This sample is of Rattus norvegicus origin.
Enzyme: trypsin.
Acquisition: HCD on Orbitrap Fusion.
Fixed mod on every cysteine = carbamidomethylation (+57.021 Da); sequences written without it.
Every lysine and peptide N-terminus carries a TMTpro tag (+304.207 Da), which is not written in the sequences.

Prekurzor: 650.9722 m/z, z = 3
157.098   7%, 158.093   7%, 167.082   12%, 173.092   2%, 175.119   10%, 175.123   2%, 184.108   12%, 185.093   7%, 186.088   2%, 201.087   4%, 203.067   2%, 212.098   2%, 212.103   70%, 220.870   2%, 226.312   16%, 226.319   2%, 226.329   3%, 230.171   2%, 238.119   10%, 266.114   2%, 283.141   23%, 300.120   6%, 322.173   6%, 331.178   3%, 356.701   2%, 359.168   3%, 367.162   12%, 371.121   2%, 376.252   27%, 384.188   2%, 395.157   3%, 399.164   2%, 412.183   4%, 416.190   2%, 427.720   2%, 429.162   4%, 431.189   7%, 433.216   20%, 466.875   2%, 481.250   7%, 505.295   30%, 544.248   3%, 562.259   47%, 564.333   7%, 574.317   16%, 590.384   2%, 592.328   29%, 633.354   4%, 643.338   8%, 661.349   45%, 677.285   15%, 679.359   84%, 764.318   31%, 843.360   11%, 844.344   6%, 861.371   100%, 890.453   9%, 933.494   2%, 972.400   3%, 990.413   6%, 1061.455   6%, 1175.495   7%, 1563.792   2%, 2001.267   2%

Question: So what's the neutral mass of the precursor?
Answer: 1949.895 Da = 3 × (m/z − 1.00728).

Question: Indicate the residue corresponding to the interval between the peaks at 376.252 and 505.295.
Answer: The gap amounts to 129.043; the matching residue is glutamate (E) at residue mass 129.043.

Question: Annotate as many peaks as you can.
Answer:
175.12 → y1 +R
433.22 → y4 +GNS
562.26 → y5 +E
677.29 → y6 +D
764.32 → y7 +S
861.37 → y8 +P
431.19 → y8^2
990.41 → y9 +E
1061.46 → y10 +A
1175.50 → y11 +N
376.25 → b1 +A
505.30 → b2 +E
592.33 → b3 +S
679.36 → b4 +S
890.45 → b6 +PN
158.09 → y1-17
359.17 → y3-17
416.19 → y4-17
544.25 → y5-18
843.36 → y8-18
844.34 → y8-17
972.40 → y9-18
574.32 → b3-18
661.35 → b4-18
564.33 → a3
157.10 → internal SP-28
167.08 → internal SP-18
173.09 → internal AE-28
184.11 → internal PN-28
185.09 → internal SP
186.09 → internal NA
201.09 → internal AE
203.07 → internal SD
212.10 → internal PN
283.14 → internal PNA
300.12 → internal PSD
412.18 → internal PNAE
429.16 → internal EPSD

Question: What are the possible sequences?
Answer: AESSPNAEPSDEGNSR
Assignment confidence: 0.99

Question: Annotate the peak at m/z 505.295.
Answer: m/z 505.295 is labelled b2, which refers to the first 2 residues (AE), charge 1+.

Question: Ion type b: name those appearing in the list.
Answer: b1, b2, b3, b4 and b6.

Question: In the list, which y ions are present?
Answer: y1, y4, y5, y6, y7, y8, y9, y10 and y11.

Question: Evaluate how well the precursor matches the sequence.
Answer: With a calculated m/z of 650.9702, the error comes to +3.1 ppm.